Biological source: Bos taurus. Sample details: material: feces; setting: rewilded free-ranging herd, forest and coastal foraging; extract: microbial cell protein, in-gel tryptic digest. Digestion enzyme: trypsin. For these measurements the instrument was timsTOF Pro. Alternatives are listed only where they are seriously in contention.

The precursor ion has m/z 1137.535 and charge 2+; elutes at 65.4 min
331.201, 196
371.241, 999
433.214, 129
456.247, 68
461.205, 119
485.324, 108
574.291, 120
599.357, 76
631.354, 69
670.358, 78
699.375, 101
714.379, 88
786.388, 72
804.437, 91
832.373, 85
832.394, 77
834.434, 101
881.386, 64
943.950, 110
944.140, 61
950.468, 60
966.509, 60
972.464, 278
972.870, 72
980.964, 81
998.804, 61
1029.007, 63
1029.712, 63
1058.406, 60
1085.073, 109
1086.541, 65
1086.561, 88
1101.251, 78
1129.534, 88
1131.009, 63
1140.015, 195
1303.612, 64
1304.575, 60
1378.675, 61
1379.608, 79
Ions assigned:
y3: 371.241
y8: 972.464
a4: 433.214
b5: 574.291
b4: 461.205
y6: 714.379
b7: 832.373
y5: 599.357
y13^2+: 786.388
Likeliest peptide: AM(ox)ELLQ(deam)EEDLIEEDDIPVR, probability 75%; alternatively none of these, probability 25%
Neutral mass: 2273.055 Da